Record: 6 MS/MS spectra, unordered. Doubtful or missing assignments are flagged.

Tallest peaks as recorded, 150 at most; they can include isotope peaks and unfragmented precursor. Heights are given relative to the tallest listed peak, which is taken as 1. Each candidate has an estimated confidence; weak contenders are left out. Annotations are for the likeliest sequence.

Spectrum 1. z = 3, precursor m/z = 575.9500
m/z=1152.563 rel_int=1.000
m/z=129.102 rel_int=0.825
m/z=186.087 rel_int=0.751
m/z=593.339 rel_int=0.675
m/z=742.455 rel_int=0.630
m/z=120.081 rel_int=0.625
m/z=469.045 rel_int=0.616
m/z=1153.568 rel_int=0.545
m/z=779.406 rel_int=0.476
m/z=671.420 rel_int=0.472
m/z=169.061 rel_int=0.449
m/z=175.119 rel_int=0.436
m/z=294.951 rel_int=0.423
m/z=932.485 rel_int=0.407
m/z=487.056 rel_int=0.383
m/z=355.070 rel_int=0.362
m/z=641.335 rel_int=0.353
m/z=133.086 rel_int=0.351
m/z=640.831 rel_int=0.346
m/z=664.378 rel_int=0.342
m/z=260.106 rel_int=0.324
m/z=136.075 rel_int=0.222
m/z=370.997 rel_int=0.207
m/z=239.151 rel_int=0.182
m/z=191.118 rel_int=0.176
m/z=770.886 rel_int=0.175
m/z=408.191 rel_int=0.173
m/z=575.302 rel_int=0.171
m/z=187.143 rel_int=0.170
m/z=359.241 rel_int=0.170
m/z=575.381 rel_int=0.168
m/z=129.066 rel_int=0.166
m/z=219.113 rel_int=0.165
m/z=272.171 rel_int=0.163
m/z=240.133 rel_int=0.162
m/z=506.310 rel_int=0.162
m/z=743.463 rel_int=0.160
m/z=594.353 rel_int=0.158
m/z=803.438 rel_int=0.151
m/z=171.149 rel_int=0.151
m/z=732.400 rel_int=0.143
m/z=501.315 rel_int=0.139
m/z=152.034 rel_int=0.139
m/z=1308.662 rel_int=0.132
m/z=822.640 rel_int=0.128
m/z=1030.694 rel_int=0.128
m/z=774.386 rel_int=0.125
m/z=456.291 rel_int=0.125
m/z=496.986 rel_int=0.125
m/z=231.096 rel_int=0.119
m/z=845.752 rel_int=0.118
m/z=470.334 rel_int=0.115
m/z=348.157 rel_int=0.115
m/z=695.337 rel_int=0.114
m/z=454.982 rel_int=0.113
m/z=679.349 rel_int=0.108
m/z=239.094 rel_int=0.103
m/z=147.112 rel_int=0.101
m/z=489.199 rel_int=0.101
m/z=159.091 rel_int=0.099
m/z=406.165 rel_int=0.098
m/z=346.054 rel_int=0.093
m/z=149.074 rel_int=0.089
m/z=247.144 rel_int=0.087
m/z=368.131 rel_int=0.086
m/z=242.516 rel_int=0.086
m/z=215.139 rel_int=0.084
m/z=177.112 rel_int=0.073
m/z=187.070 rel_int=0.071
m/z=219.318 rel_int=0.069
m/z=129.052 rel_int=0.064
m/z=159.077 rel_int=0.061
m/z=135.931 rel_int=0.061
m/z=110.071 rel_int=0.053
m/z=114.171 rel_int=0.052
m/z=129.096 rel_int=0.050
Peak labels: {"120.081": "Imm-F", "169.061": "b2-NH3", "175.119": "y1", "186.087": "b2", "359.241": "y3", "489.199": "internal PFED", "506.310": "y4", "593.339": "y5", "640.831": "y11(2+)", "641.335": "y11(2+) iso1", "664.378": "y6", "779.406": "y7", "1152.563": "y10", "1153.568": "y10 iso1"}
Candidate peptides: {"GQMQKPFEDASFALR picked at isotope +1": 0.75, "GQMQ[+0.9840]KPFEDASFALR": 0.15}
Protein's organism: Homo sapiens

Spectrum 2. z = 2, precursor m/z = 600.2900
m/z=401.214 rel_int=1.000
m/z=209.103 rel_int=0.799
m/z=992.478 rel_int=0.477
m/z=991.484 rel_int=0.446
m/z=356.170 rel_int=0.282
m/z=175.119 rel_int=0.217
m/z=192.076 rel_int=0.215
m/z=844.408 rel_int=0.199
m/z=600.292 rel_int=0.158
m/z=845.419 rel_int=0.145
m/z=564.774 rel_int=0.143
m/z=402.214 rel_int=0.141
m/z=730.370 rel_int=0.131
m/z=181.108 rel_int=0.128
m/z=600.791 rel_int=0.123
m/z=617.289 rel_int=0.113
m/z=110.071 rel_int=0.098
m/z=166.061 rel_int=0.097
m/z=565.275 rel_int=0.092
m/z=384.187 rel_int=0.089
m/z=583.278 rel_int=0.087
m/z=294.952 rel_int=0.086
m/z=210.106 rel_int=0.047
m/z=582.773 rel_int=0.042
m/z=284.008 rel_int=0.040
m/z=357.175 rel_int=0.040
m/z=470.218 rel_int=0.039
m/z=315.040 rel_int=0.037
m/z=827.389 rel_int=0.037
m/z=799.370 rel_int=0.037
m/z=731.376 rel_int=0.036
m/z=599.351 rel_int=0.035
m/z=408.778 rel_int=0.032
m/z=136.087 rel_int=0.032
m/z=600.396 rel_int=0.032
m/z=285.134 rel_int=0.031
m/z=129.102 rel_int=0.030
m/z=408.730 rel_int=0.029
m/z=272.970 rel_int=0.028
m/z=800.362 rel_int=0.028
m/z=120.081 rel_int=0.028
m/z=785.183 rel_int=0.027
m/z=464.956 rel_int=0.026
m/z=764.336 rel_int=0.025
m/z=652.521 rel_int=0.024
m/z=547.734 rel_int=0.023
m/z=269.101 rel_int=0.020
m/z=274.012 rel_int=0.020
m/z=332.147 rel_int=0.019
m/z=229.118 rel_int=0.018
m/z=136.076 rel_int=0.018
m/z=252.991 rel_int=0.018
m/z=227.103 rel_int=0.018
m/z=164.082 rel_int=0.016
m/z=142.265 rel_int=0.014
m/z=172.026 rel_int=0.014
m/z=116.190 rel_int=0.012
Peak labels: {"110.071": "Imm-H", "120.081": "Imm-F", "175.119": "y1", "181.108": "a2", "209.103": "b2", "210.106": "b2 iso1", "227.103": "internal PE", "285.134": "internal HF", "356.170": "b3", "357.175": "b3 iso1", "384.187": "y3-NH3", "401.214": "y3", "402.214": "y3 iso1", "470.218": "b4", "564.774": "y9(2+)", "565.275": "y9(2+) iso1", "600.292": "precursor(2+)", "600.791": "precursor(2+) iso1", "617.289": "y5", "730.370": "y6", "731.376": "y6 iso1", "799.370": "b7", "827.389": "y7-NH3", "844.408": "y7", "991.484": "y8"}
Candidate peptides: {"AHFNLTDPER": 0.90}
Modifications: none | Theoretical neutral mass: 1198.5731 Da | Protein's organism: Homo sapiens

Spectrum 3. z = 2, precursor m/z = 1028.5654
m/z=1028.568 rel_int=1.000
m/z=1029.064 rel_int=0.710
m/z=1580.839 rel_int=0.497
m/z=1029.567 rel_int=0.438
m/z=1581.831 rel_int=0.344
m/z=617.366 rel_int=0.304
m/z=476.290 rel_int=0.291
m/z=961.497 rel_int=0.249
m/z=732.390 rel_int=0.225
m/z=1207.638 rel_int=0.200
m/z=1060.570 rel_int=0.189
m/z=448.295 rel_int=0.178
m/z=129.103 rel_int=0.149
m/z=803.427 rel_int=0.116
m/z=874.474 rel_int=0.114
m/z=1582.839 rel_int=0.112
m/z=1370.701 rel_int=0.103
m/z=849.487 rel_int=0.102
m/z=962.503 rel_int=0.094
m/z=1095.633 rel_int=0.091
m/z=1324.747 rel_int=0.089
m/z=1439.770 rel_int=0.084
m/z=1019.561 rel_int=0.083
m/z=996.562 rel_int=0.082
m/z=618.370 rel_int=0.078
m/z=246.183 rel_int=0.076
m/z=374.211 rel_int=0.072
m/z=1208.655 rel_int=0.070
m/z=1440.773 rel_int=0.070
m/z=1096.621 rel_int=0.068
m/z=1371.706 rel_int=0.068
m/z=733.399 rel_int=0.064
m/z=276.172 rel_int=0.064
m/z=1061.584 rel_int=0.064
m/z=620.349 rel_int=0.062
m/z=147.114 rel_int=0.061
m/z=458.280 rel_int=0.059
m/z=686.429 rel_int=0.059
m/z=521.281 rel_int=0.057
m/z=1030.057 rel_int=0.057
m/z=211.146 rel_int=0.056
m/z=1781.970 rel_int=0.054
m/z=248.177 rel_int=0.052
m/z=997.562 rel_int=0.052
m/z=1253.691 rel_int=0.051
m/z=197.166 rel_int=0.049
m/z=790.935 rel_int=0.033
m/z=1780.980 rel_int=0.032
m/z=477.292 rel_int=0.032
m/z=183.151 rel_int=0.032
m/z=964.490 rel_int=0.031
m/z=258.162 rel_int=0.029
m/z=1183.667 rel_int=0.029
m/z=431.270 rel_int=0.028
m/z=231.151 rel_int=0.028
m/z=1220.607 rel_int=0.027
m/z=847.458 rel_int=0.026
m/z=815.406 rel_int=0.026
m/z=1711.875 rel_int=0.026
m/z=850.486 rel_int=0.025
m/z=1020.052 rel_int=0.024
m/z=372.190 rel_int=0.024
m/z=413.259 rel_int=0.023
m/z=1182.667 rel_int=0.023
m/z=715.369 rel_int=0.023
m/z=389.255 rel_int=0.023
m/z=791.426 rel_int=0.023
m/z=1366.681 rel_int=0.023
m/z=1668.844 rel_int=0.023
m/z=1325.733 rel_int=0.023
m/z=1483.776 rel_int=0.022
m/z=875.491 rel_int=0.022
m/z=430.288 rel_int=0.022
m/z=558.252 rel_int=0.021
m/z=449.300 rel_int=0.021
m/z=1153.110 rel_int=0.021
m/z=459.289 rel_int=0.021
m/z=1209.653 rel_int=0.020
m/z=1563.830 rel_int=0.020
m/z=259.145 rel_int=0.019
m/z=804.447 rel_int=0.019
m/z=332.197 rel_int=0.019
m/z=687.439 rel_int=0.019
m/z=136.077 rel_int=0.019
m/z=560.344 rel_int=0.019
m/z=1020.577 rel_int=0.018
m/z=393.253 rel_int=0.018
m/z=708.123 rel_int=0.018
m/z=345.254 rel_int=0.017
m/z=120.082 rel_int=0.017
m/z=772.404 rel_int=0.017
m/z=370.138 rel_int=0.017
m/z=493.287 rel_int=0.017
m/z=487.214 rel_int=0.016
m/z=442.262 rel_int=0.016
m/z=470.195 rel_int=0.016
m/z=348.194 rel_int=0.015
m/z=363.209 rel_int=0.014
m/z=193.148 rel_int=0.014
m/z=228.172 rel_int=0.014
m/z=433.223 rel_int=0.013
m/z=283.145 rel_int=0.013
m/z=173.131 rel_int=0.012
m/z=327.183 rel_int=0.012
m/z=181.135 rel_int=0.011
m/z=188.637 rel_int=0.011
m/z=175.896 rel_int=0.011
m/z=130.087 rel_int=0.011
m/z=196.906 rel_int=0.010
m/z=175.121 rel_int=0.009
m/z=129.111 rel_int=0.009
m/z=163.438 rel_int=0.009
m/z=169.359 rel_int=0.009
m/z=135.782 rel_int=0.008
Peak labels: {"120.082": "Imm-F", "129.103": "y1-H2O", "130.087": "y1-NH3", "136.077": "Imm-Y", "147.114": "y1", "183.151": "internal LP-CO", "211.146": "internal LP", "228.172": "y2-H2O", "246.183": "y2", "248.177": "a2", "258.162": "b2-H2O", "259.145": "b2-NH3", "276.172": "b2", "345.254": "y3", "348.194": "internal FSL", "363.209": "b3", "372.190": "internal GTNV", "374.211": "internal PLY", "442.262": "y4-NH3", "448.295": "a4", "449.300": "a4 iso1", "458.280": "b4-H2O", "459.289": "y4", "476.290": "b4", "477.292": "b4 iso1", "521.281": "internal PLYF", "560.344": "y5", "617.366": "y6", "618.370": "y6 iso1", "620.349": "internal PLYFV", "686.429": "b6", "687.439": "b6 iso1", "715.369": "y7-NH3", "732.390": "y7", "733.399": "y7 iso1", "790.935": "y15(2+)", "803.427": "y8", "847.458": "y16(2+)", "849.487": "b7", "850.486": "b7 iso1", "874.474": "y9", "961.497": "y10", "962.503": "y10 iso1", "996.562": "b8", "997.562": "b8 iso1", "1019.561": "precursor-H2O(2+)", "1028.568": "precursor(2+)", "1029.064": "precursor(2+) iso1", "1029.567": "precursor(2+) iso2", "1060.570": "y11", "1095.633": "b9", "1182.667": "b10", "1183.667": "b10 iso1", "1207.638": "y12", "1253.691": "b11", "1324.747": "b12", "1370.701": "y13", "1371.706": "y13 iso1", "1439.770": "b13", "1440.773": "b13 iso1", "1483.776": "y14", "1563.830": "y15-NH3", "1580.839": "y15", "1581.831": "y15 iso1", "1582.839": "y15 iso2", "1711.875": "b16", "1780.980": "y17", "1781.970": "y17 iso1"}
Candidate peptides: {"KFSLPLYFVSAADGTNVVK": 0.99}
Modifications: none | Theoretical neutral mass: 2055.1041 Da

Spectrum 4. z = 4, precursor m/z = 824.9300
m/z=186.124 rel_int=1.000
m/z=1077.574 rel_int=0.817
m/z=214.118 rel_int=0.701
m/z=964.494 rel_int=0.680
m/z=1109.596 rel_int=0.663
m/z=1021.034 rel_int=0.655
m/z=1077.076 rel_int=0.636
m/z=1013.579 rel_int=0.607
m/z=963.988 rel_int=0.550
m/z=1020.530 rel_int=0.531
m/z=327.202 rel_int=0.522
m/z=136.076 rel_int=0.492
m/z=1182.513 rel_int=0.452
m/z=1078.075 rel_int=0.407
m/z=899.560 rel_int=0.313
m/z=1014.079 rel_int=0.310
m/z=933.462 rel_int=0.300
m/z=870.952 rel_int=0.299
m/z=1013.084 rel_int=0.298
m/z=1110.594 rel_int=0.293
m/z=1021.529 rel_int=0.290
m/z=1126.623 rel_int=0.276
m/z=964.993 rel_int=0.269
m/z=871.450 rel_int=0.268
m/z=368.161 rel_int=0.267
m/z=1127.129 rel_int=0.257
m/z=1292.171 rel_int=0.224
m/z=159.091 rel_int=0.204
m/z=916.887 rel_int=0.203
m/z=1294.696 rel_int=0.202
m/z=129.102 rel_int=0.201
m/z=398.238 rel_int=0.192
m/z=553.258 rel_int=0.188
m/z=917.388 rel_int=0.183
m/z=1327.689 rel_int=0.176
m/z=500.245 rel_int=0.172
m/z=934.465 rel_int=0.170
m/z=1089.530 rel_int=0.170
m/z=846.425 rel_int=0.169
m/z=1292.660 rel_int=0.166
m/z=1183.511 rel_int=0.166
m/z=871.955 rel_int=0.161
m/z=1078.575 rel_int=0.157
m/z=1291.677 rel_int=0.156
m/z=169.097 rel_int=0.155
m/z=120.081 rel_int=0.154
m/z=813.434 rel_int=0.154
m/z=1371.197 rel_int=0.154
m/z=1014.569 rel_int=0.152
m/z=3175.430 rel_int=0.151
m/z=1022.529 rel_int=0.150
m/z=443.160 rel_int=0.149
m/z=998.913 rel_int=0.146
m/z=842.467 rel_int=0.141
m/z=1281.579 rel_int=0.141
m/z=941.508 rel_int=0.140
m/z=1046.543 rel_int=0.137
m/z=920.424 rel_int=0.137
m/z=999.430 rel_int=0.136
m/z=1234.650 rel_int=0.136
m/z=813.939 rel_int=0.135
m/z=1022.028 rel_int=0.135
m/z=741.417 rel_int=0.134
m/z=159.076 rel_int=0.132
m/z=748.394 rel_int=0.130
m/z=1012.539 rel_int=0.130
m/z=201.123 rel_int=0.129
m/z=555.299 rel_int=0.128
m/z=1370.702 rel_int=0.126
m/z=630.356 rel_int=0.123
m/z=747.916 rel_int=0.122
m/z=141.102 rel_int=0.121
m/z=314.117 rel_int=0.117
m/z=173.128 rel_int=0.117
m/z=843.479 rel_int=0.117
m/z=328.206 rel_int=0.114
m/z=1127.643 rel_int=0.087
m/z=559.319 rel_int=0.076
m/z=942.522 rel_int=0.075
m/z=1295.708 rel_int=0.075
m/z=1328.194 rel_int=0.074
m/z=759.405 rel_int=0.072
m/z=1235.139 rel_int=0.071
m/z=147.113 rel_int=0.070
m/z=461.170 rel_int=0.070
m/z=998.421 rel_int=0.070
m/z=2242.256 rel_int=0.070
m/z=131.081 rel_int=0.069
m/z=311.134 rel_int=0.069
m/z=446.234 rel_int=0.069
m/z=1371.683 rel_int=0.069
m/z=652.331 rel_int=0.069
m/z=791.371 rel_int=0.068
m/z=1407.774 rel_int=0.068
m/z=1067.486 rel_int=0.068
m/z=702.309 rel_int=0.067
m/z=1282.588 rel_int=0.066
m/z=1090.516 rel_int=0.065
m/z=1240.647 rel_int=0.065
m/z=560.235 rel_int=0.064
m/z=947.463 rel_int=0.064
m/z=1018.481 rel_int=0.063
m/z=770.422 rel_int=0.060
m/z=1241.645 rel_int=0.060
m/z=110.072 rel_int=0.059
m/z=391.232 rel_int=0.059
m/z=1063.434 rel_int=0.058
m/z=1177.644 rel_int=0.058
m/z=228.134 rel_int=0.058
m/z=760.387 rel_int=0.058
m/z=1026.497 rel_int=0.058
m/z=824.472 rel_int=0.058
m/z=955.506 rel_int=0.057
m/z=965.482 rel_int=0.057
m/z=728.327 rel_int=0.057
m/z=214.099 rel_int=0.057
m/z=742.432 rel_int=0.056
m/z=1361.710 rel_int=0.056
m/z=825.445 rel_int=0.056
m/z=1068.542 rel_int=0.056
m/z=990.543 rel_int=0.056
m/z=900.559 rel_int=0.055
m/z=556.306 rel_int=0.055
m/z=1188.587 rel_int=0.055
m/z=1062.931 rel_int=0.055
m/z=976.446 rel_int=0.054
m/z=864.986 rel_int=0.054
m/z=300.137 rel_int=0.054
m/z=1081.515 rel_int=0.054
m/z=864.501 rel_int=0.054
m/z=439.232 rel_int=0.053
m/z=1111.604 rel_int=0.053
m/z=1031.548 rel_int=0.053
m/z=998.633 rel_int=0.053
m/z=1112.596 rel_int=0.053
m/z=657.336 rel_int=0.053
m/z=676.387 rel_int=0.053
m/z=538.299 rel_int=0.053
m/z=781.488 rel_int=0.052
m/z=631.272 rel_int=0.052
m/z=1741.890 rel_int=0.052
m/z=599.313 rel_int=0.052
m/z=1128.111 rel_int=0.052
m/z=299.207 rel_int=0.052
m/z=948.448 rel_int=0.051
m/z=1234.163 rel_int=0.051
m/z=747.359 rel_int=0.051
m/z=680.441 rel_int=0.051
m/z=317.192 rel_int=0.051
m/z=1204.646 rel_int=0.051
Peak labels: {"110.072": "Imm-H", "129.102": "y1-H2O", "131.081": "internal AS-CO", "141.102": "internal PA-CO", "147.113": "y1", "159.076": "internal AS", "159.091": "Imm-W", "169.097": "internal PA", "173.128": "internal TV-CO", "186.124": "a2", "201.123": "internal TV", "214.118": "b2", "299.207": "a3", "327.202": "b3", "328.206": "b3 iso1", "398.238": "b4", "500.245": "y4", "538.299": "b6-H2O", "555.299": "y11(2+)", "599.313": "y5", "652.331": "y6-H2O", "747.916": "y15(2+)", "813.434": "y16(2+)", "813.939": "y16(2+) iso1", "870.952": "y17(2+)", "871.450": "y17(2+) iso1", "871.955": "y17(2+) iso2", "941.508": "y9", "963.988": "y18(2+)", "964.494": "y18(2+) iso1", "964.993": "y18(2+) iso2", "1012.539": "y10", "1020.530": "y19(2+)", "1021.034": "y19(2+) iso1", "1021.529": "y19(2+) iso2", "1022.028": "y19(2+) iso3", "1026.497": "b11-H2O", "1077.076": "y20(2+)", "1077.574": "y20(2+) iso1", "1078.075": "y20(2+) iso2", "1078.575": "y20(2+) iso3", "1109.596": "y11", "1110.594": "y11 iso1", "1111.604": "y11 iso2", "1126.623": "y21(2+)", "1127.129": "y21(2+) iso1", "1234.163": "y23(2+)", "1291.677": "y24(2+)", "1292.171": "y24(2+) iso1", "1294.696": "y13", "1295.708": "y13 iso1", "1361.710": "y26-H2O(2+)", "1370.702": "y26(2+)", "1371.197": "y26(2+) iso1", "1407.774": "y14"}
Candidate peptides: {"NVLASASADNTVILWDMSLGKPAASLAVHTDK picked at isotope +1": 0.90}
Modifications: none | Theoretical neutral mass: 3294.6918 Da | Protein's organism: Homo sapiens

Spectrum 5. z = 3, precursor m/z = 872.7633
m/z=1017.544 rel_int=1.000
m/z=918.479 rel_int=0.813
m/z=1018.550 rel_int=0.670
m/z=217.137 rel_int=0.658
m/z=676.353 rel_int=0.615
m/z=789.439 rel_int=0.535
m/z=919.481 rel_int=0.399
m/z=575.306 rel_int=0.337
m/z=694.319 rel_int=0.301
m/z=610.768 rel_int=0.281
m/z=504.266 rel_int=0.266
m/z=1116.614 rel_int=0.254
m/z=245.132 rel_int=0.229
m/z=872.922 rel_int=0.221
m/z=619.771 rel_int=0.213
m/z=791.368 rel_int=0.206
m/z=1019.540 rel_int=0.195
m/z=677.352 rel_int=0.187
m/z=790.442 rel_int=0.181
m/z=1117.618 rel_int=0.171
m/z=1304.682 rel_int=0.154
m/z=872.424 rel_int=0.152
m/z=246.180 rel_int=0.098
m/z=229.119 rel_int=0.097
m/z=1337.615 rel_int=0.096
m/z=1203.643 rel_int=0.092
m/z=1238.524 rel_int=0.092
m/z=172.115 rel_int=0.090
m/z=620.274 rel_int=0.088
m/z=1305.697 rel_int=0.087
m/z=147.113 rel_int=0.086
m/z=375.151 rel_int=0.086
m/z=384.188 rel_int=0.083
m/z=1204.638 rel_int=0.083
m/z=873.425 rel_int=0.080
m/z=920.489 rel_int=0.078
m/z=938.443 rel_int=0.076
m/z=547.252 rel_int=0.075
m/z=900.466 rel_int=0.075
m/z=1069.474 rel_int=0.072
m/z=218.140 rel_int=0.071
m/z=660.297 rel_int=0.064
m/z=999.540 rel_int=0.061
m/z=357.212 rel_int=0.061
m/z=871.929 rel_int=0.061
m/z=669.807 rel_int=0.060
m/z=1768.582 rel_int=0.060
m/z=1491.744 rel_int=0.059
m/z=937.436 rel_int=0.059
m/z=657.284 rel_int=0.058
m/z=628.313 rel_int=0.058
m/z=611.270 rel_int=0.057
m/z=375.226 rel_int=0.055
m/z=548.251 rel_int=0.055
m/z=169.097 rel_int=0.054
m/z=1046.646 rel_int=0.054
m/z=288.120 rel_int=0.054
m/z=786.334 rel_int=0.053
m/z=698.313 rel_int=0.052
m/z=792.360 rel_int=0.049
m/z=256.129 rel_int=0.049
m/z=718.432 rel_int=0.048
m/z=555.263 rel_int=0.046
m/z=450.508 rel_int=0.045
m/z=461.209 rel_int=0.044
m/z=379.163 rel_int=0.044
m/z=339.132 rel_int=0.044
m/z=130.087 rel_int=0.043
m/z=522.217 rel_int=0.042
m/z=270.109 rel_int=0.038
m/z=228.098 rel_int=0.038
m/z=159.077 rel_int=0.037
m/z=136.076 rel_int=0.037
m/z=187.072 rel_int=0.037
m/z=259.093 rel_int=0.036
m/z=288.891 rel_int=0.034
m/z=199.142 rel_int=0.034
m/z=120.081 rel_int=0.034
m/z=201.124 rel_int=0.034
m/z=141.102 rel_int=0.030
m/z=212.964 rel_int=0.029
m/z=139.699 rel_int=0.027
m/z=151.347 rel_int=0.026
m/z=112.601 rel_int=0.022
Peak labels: {"120.081": "Imm-F", "130.087": "y1-NH3", "136.076": "Imm-Y", "141.102": "internal PA-CO", "147.113": "y1", "159.077": "internal AS", "169.097": "internal PA", "187.072": "internal GE", "199.142": "internal VV", "201.124": "internal VE-CO", "217.137": "a2", "218.140": "a2 iso1", "229.119": "internal VE", "245.132": "b2", "246.180": "y2", "256.129": "internal PAS", "259.093": "internal EE", "270.109": "internal TGE-H2O", "288.120": "internal TGE", "357.212": "y3-H2O", "375.151": "internal STGE", "375.226": "y3", "379.163": "internal SQY", "384.188": "internal PASQ", "504.266": "y4", "547.252": "internal PASQY", "548.251": "internal PASQY iso1", "575.306": "y5", "628.313": "b6", "676.353": "y6", "677.352": "y6 iso1", "694.319": "internal PASQYF", "789.439": "y7", "790.442": "y7 iso1", "791.368": "b7", "900.466": "y8-H2O", "918.479": "y8", "919.481": "y8 iso1", "920.489": "y8 iso2", "938.443": "b8", "999.540": "y9-H2O", "1017.544": "y9", "1018.550": "y9 iso1", "1116.614": "y10", "1117.618": "y10 iso1", "1203.643": "y11", "1204.638": "y11 iso1", "1304.682": "y12", "1305.697": "y12 iso1"}
Candidate peptides: {"MIPASQYFSTGETSVVELTAEEVK": 0.99}
Modifications: none | Theoretical neutral mass: 2615.2677 Da | Protein's organism: Homo sapiens

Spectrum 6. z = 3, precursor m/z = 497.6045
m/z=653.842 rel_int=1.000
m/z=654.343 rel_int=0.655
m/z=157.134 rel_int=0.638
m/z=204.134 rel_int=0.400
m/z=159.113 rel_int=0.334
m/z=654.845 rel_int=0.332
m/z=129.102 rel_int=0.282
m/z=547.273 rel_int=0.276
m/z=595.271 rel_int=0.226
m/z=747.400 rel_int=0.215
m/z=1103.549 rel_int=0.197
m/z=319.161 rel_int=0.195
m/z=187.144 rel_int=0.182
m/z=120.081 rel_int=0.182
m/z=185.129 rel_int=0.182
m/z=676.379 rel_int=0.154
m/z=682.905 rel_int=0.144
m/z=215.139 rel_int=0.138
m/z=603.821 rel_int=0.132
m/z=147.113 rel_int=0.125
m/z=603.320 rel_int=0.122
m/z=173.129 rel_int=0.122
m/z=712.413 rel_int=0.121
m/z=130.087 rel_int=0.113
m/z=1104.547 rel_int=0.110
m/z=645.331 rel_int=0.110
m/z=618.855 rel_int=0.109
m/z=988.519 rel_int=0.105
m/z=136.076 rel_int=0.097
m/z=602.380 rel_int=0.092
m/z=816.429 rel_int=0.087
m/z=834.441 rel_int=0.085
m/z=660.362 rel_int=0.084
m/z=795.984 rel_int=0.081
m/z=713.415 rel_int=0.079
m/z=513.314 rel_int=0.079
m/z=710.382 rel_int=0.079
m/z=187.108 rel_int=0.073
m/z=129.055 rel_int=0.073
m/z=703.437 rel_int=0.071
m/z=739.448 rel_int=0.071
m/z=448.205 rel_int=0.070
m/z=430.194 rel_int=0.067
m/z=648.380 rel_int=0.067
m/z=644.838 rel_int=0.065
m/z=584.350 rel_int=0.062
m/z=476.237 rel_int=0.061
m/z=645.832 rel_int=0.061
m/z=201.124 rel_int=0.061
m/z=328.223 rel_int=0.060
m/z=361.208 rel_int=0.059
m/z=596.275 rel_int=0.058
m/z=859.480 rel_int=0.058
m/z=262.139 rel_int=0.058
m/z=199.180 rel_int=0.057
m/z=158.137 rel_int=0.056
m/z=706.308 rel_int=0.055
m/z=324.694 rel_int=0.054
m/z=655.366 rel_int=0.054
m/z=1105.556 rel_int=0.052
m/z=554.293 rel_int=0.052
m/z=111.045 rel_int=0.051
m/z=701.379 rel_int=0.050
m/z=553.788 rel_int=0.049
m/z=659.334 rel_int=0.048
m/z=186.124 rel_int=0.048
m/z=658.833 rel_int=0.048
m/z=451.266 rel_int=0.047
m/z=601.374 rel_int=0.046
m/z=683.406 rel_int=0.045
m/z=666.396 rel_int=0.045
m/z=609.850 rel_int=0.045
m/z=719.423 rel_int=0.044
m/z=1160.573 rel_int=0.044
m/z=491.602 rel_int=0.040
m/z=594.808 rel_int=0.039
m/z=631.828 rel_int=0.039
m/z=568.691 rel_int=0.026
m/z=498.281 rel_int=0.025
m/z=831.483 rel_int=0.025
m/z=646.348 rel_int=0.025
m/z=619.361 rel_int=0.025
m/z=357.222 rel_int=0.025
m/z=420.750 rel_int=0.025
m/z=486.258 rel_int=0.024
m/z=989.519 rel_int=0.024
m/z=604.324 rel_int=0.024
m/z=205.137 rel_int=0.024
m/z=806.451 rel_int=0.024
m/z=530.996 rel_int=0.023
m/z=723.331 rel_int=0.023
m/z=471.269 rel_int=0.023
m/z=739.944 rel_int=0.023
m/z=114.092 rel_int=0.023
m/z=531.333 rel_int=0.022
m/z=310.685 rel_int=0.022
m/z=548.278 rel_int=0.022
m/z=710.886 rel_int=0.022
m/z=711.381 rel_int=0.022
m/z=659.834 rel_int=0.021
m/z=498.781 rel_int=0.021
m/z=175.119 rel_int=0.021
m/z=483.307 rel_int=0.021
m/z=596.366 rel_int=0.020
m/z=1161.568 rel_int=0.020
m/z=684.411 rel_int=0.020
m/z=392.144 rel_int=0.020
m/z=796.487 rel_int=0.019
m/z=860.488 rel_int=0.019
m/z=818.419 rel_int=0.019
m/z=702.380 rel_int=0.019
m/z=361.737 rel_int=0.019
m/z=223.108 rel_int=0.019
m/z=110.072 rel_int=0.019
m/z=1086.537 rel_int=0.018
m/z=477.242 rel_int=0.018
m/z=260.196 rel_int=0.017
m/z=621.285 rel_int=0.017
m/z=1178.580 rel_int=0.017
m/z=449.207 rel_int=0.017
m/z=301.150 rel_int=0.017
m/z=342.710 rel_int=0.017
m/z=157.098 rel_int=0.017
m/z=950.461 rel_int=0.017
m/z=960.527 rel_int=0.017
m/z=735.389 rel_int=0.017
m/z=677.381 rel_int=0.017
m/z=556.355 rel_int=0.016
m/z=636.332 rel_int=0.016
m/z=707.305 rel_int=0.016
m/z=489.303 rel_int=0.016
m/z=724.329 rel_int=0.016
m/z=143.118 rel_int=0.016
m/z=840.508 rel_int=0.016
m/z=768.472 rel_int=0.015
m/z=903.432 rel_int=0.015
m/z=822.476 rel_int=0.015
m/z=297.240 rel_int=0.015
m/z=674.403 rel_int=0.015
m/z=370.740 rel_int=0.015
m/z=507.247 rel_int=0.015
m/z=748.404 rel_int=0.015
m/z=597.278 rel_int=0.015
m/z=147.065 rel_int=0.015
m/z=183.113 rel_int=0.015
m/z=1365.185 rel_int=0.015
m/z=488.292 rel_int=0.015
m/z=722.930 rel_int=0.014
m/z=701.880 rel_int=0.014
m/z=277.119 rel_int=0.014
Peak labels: {"120.081": "Imm-F", "129.102": "y1-H2O", "130.087": "y1-NH3", "147.113": "y1", "157.134": "a2", "158.137": "a2 iso1", "173.129": "internal TV-CO", "183.113": "internal TV-H2O", "185.129": "b2", "186.124": "y2-H2O", "187.108": "y2-NH3", "187.144": "internal LT-CO", "201.124": "internal TV", "204.134": "y2", "205.137": "y2 iso1", "215.139": "internal LT", "277.119": "internal FE", "301.150": "y3-H2O", "319.161": "y3", "392.144": "internal FED", "430.194": "y4-H2O", "448.205": "y4", "449.207": "y4 iso1", "471.269": "internal TVRN", "483.307": "internal VRNL", "491.602": "precursor-H2O(3+)", "553.788": "y9(2+)", "554.293": "y9(2+) iso1", "594.808": "y10-NH3(2+)", "595.271": "y5", "596.275": "y5 iso1", "597.278": "y5 iso2", "603.320": "y10(2+)", "603.821": "y10(2+) iso1", "604.324": "y10(2+) iso2", "644.838": "y11-H2O(2+)", "645.331": "y11-NH3(2+)", "645.832": "y11-NH3(2+) iso1", "653.842": "y11(2+)", "654.343": "y11(2+) iso1", "654.845": "y11(2+) iso2", "701.379": "y12-H2O(2+)", "701.880": "y12-H2O(2+) iso1", "702.380": "y12-H2O(2+) iso2", "706.308": "y6-NH3", "707.305": "y6-NH3 iso1", "710.382": "y12(2+)", "710.886": "y12(2+) iso1", "711.381": "y12(2+) iso2", "723.331": "y6", "724.329": "y6 iso1", "768.472": "b7", "950.461": "y8"}
Candidate peptides: {"ALTVRNLQFEDGK": 0.99}
Modifications: none | Theoretical neutral mass: 1489.7889 Da | Protein's organism: Homo sapiens

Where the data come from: The sample comes from Homo sapiens. Proteolysis: trypsin. Frag. method: HCD.